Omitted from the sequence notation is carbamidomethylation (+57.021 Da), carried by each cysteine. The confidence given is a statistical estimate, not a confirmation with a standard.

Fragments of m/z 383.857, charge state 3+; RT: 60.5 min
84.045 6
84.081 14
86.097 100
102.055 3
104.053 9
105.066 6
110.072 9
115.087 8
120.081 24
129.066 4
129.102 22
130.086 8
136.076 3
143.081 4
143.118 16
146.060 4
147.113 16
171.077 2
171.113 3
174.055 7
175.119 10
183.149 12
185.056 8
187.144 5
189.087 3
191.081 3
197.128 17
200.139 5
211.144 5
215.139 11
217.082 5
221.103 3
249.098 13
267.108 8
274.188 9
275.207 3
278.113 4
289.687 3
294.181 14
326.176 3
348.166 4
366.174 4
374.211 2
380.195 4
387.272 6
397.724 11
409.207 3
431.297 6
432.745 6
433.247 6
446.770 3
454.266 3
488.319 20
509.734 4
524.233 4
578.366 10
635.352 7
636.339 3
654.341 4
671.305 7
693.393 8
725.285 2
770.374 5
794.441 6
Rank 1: IEHVFDDFK (confidence 0.99)
Mods: none
Chemical formula: C54H76N12O16
Calculated monoisotopic mass: 1148.5502 Da
Intensity explained: 46%
Cleavages seen: 6 of 8
Source protein: Putative peroxiredoxin bcp (bcp, P0AE54)
Residues: 132-140
Taxon: Escherichia coli
Observed mass: 1148.549 Da
Fragment ions: 147.113 y1, 294.181 y2, 409.207 y3, 524.233 y4, 671.305 y5, 770.374 y6, 380.195 b3, 129.102 y1-H2O, 130.086 y1-NH3, 509.734 y8-H2O++, 215.139 a2, 84.045 immonium E-H2O, 84.081 immonium K-NH3, 86.097 immonium L/I, 102.055 immonium E, 110.072 immonium H, 120.081 immonium F
Likely interfering peptide: ELITDFGVKK/3 at m/z 383.89, with 275.207 y2, 431.297 y4, 578.366 y5, 693.393 y6, 794.441 y7

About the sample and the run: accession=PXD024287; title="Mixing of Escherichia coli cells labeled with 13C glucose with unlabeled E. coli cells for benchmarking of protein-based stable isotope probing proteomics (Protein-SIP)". Derived from Escherichia coli. Recorded for this sample: strain: K-12; material: cell pellet; medium: M9 minimal medium with glucose. Protease used: trypsin. Run on Q Exactive Plus, fragmented with HCD.